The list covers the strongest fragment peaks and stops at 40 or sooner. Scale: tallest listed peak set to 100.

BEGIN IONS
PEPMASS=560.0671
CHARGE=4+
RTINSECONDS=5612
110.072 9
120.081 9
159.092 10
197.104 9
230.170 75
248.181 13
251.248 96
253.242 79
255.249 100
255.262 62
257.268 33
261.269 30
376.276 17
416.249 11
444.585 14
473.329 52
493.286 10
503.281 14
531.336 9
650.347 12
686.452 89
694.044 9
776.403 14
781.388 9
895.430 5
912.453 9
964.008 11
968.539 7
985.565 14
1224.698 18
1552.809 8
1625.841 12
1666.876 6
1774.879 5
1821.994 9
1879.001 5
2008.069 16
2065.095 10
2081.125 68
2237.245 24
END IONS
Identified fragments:
  376.276 y1 +K[+229.1629]
  473.329 y2 +P
  686.452 y4 +GR
  985.565 y7 +PSD
  493.286 y7^2
  1821.994 y12
  416.249 b1 +[+229.1629]-W
  503.281 b2 +S
  650.347 b3 +F
  781.388 b4 +M
  895.430 b5 +N
  776.403 b9^2
  968.539 y7-NH3
  2237.245 prec
  120.081 Imm-F
  159.092 Imm-W
  230.170 intact tag
Call: [+229.1629]-WSFMNK[+229.1629]PSDGRPK[+229.1629]
ID confidence: almost certain, 99%
PTMs: a TMT 6/10/11-plex tag on the N-terminus, a TMT 6/10/11-plex tag on K6 and a TMT 6/10/11-plex tag on K13 | Molecular formula: C93[13C]12H164N23[15N]3O25S | Theoretical neutral mass: 2236.2395 Da | Intensity explained: 38% | Bonds covered: 9 of 12 | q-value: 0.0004 | Precursor neutral mass: 2236.239 Da

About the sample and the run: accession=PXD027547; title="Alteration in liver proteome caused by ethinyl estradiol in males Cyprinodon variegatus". This one is from Cyprinodon variegatus. Digestion of the proteins employed trypsin. Analysis was carried out on LTQ Orbitrap Elite.